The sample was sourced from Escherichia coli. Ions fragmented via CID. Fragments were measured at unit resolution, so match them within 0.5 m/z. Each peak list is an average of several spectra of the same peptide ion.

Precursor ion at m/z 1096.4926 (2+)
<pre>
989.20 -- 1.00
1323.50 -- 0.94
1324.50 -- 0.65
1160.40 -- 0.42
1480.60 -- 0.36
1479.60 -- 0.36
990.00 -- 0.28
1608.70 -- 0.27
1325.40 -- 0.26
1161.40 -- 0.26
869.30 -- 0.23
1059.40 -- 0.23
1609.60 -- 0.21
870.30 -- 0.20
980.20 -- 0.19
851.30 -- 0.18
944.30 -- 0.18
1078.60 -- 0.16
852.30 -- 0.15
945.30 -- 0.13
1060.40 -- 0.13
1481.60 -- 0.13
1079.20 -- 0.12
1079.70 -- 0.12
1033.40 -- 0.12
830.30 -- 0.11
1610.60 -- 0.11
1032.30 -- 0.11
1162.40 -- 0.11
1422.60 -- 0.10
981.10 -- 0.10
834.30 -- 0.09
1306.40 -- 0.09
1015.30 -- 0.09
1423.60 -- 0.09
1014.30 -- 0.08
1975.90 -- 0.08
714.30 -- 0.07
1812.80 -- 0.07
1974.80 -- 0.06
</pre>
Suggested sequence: TNPASIEGVYTDNGNDYYAK - 99%
Formula: C95H138N24O36
Share of listed intensity explained: 71%
Bond coverage: 10 of 19
From protein: Flagellin (fliC, P04949)
Order taken from the database: T1-N2, P3-I6, G14-Y18, A19-K20
Fragment annotation:
y7	830.30
y8	944.30
y9	1059.40
y10	1160.40
y11	1323.50
y12	1422.60
y13	1479.60
y14	1608.70
y18 2+	989.20
b9	869.30
b18	1974.80
y11-NH3	1306.40
b9-H2O	851.30
b10-H2O	1014.30
y8 M+1	945.30
y9 M+1	1060.40
y10 M+1	1161.40
y11 M+1	1324.50
y12 M+1	1423.60
y13 M+1	1480.60
y14 M+1	1609.60
b18 M+1	1975.90